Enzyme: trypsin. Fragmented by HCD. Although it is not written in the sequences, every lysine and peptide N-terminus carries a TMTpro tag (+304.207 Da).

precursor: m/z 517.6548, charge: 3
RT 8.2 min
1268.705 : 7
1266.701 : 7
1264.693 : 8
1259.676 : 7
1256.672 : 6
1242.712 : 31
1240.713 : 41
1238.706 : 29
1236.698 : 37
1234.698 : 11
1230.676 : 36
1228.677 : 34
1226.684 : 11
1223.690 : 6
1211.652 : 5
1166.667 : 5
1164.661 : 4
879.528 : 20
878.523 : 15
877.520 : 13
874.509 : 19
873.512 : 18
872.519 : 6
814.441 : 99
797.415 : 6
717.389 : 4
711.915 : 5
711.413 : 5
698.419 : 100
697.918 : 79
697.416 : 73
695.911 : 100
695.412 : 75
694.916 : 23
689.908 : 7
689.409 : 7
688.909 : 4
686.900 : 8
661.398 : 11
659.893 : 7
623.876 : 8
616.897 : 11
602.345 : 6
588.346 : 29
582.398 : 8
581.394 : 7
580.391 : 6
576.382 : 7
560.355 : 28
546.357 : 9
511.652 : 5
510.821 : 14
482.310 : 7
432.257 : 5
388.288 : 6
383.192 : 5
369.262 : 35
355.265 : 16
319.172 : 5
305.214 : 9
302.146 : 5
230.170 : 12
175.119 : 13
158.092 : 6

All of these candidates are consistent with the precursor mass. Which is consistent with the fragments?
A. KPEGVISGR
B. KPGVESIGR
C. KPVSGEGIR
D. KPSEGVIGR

KPEGVISGR (A). Matched b and y ions by option: 11 for A, 6 for B, 4 for C and 4 for D.

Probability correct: 99%
Peak assignments: 814.44 = y8, 369.26 = b1^2+, 588.35 = y6, 560.36 = b5^2+, 510.82 = b4^2+, 175.12 = y1, 616.90 = b6^2+, 305.21 = tag ion, 482.31 = b3^2+, 158.09 = y1-17, 797.42 = y8-17, 383.19 = internal-PEGV, 302.15 = y3-17, 511.65 = parent-18^3+, 319.17 = y3, 432.26 = y4, 717.39 = y7